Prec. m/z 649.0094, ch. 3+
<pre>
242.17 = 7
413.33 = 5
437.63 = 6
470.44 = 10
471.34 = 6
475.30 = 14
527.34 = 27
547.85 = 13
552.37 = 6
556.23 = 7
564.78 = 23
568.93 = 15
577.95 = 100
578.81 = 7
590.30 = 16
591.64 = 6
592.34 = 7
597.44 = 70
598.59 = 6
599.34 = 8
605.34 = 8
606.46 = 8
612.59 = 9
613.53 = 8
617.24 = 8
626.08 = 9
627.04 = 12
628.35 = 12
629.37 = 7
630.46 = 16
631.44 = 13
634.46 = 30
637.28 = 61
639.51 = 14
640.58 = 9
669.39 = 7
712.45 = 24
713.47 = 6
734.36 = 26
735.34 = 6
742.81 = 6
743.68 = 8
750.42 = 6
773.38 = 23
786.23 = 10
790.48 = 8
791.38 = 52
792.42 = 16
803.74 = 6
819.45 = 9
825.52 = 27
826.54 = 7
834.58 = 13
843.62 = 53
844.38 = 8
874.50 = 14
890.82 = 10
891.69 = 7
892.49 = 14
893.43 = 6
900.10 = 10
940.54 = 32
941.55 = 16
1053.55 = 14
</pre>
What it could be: {"IQDIEIIDLTGSGDNTLK": "99%"}
PTMs: none | Chemical formula: C83H141N21O32 | Monoisotopic mass: 1944.0052 Da | Share of listed intensity explained: 59% | Bonds covered: 11 of 17 | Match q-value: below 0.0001 | Observed mass: 1944.006 Da
Interpreted peaks:
- 475.30: y4
- 527.34: b9 2+
- 568.93: b10-H2O 2+
- 577.95: b10 2+
- 590.30: y5
- 597.44: b11-H2O 2+
- 599.34: b5
- 617.24: y12 2+
- 669.39: b13-H2O 2+
- 712.45: b6
- 713.47: b6 isotope
- 734.36: y7
- 735.34: y7 isotope
- 773.38: y8-H2O
- 791.38: y8
- 792.42: y8 isotope
- 825.52: b7
- 826.54: b7 isotope
- 834.58: b16-H2O 2+
- 843.62: b16 2+
- 892.49: y9
- 893.43: y9 isotope
- 900.10: b17 2+
- 940.54: b8
- 941.55: b8 isotope
- 1053.55: b9

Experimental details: Species listed for the study: Bathymodiolus thermophilus and Bathymodiolus azoricus. The sample: material: gill tissue. Enzyme used for proteolysis: trypsin. Fragment masses are of low resolution, good to about 0.5 m/z.